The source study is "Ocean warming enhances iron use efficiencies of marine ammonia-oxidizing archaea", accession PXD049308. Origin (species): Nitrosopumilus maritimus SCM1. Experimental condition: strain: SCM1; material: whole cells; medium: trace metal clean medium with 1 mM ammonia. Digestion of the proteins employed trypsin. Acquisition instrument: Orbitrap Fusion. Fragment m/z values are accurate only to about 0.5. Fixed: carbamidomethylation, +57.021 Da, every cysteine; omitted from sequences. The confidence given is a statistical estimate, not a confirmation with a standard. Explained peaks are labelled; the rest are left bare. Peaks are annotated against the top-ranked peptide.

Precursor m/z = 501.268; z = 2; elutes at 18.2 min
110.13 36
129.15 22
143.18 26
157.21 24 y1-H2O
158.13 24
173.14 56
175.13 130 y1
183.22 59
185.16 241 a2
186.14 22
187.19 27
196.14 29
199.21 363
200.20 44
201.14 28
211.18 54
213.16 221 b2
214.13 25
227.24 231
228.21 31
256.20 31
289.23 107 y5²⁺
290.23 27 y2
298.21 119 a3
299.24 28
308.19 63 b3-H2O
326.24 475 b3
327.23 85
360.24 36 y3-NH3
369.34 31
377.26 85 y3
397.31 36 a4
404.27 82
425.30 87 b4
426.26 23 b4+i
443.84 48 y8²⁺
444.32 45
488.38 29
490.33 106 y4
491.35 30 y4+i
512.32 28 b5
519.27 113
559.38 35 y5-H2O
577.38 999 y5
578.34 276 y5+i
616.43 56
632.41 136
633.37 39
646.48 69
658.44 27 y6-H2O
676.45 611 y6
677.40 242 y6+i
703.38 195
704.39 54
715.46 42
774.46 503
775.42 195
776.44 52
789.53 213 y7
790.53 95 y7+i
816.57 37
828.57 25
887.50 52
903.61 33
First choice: DPLVSISDR
Confidence in the match: high, 99%
Chemical formula: C42H72N12O16
Intensity explained: 59%
Protein: Exosome complex component Rrp4 (rrp4, A9A5C8)
Residues: 127-135
Precursor neutral mass: 1000.521 Da
Order not shown by the fragments: none